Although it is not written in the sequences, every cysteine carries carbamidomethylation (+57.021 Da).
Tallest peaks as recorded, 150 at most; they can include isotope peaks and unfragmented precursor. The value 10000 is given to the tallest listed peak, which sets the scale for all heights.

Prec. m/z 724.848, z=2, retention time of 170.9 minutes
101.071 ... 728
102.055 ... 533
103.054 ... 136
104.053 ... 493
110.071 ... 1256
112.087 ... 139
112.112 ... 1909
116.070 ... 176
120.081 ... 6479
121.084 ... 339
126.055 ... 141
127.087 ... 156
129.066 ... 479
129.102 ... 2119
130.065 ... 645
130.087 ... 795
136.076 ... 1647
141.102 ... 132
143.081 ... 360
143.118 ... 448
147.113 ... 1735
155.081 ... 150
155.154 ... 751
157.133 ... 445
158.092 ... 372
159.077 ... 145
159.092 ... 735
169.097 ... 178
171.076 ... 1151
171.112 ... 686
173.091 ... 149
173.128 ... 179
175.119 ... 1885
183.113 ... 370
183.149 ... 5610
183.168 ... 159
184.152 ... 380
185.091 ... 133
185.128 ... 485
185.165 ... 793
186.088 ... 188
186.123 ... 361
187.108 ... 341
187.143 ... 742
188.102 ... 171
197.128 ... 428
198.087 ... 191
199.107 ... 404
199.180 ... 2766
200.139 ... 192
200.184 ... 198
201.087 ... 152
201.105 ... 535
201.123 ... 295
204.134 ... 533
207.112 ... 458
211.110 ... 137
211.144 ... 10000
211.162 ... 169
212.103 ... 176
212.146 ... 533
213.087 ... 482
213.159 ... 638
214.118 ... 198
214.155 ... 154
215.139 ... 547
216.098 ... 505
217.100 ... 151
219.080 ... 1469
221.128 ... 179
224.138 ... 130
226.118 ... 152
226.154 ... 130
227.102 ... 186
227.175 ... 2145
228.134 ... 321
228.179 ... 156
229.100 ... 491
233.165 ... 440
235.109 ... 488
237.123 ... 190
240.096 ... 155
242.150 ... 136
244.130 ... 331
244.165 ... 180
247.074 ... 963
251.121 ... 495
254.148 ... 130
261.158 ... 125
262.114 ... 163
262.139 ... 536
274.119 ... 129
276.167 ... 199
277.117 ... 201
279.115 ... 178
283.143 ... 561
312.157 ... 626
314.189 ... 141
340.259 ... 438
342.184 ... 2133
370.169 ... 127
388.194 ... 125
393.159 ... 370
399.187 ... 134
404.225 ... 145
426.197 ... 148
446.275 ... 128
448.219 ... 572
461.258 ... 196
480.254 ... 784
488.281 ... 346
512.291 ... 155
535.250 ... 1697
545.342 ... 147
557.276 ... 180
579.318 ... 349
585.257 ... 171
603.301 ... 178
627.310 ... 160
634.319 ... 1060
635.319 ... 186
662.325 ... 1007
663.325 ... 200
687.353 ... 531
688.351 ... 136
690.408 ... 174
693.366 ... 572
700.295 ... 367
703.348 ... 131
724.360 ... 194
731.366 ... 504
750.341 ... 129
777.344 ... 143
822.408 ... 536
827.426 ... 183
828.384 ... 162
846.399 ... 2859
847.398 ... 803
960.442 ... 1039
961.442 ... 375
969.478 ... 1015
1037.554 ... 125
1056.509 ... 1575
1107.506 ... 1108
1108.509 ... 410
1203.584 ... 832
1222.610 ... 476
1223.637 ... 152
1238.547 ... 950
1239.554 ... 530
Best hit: [Delta:H(2)C(2)]-LAMFNPDVSWDK, 85%
Mods: an acetaldehyde adduct on the N-terminus
Monoisotopic mass: 1447.6806 Da
Cleavages seen: 9 of 11
Measured neutral mass: 1447.681 Da
Fragment assignments:
| m/z | ion |
|---|---|
| 147.11 | y(1) |
| 262.14 | y(2) |
| 448.22 | y(3) |
| 535.25 | y(4) |
| 634.32 | y(5) |
| 846.40 | y(7) |
| 960.44 | y(8) |
| 1107.51 | y(9) |
| 1238.55 | y(10) |
| 211.14 | b(2) |
| 342.18 | b(3) |
| 603.30 | b(5) |
| 129.10 | y(1)-H2O |
| 130.09 | y(1)-NH3 |
| 244.13 | y(2)-H2O |
| 828.38 | y(7)-H2O |
| 112.11 | a(1) |
| 183.15 | a(2) |
| 314.19 | a(3) |
| 169.10 | int VS-H2O |
| 185.09 | int PD-CO |
| 187.11 | int VS |
| 212.10 | int NP |
| 213.09 | int PD |
| 251.12 | int MF-CO |
| 274.12 | int SW |
| 279.12 | int MF |
| 312.16 | int PDV |
| 393.16 | int MFN |
| 399.19 | int PDVS |
| 426.20 | int NPDV |
| 700.30 | int PDVSWD |
| 104.05 | imm M |
| 120.08 | imm F |
| 159.09 | imm W |
| 121.08 | imm F 13C |
| 184.15 | a(2) 13C |
| 212.15 | b(2) 13C |
| 635.32 | y(5) 13C |
| 847.40 | y(7) 13C |
| 961.44 | y(8) 13C |
| 1108.51 | y(9) 13C |
| 1239.55 | y(10) 13C |

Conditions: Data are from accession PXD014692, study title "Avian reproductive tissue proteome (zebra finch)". Species sampled: Taeniopygia guttata. Sample details: run type: fraction series; extract: RIPA buffer protein extract, SDS-PAGE in-gel tryptic digest. Proteins were digested with trypsin. Instrument: Q Exactive; fragmentation: HCD.